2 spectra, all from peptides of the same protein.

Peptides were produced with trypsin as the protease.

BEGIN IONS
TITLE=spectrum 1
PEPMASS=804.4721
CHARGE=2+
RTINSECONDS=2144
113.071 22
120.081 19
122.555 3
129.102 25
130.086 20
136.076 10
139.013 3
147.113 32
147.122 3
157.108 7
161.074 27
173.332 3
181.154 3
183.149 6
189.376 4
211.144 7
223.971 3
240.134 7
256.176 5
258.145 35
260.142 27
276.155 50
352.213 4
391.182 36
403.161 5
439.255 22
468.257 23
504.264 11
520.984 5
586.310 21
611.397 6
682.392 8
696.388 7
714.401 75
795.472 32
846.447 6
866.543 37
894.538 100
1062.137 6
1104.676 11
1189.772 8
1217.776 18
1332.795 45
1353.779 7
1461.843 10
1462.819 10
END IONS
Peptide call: RVPDLTLVPLLDEK (confidence 0.99)
Identified fragments: 129.102 (y1-H2O) | 130.086 (y1-NH3) | 147.113 (y1) | 183.149 (int(PL-CO)) | 211.144 (int(PL)) | 256.176 (b2) | 258.145 (y2-H2O) | 276.155 (y2) | 391.182 (y3) | 439.255 (b8-NH3^2) | 468.257 (b4) | 504.264 (y4) | 682.392 (b6) | 696.388 (y6-H2O) | 714.401 (y6) | 795.472 (b7) | 866.543 (a8) | 894.538 (b8) | 1104.676 (b10) | 1189.772 (a11) | 1217.776 (b11) | 1332.795 (b12) | 1461.843 (b13)

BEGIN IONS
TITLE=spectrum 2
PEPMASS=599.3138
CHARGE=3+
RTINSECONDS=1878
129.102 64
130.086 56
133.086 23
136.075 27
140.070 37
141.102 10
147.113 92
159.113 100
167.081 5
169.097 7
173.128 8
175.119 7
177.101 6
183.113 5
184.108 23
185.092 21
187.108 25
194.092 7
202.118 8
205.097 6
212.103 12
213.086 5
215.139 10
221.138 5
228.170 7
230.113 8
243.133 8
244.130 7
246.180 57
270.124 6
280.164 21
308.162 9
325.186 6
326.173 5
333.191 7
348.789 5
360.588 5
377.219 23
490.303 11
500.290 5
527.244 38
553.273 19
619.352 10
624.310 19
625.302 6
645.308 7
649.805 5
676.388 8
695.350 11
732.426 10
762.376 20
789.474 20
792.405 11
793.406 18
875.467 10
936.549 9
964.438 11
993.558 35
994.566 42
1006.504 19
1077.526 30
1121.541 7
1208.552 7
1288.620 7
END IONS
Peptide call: QTLSDYREAIEIMVK (confidence 0.99)
Identified fragments: 129.102 (y1-H2O) | 130.086 (y1-NH3) | 136.075 (Y immonium) | 147.113 (y1) | 202.118 (a2) | 212.103 (b2-H2O) | 213.086 (b2-NH3) | 228.170 (y2-H2O) | 230.113 (b2) | 246.180 (y2) | 325.186 (b3-H2O) | 326.173 (b3-NH3) | 377.219 (y3) | 490.303 (y4) | 527.244 (b5-H2O) | 619.352 (y5) | 645.308 (b11-NH3^2) | 732.426 (y6) | 1288.620 (b11-H2O)

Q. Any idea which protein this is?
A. ATP-dependent zinc metalloprotease FtsH (ftsH, P71408, Helicobacter pylori).

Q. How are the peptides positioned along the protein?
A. RVPDLTLVPLLDEK (92-105), QTLSDYREAIEIMVK (580-594).

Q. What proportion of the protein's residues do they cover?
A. 5% (29 of 632 residues).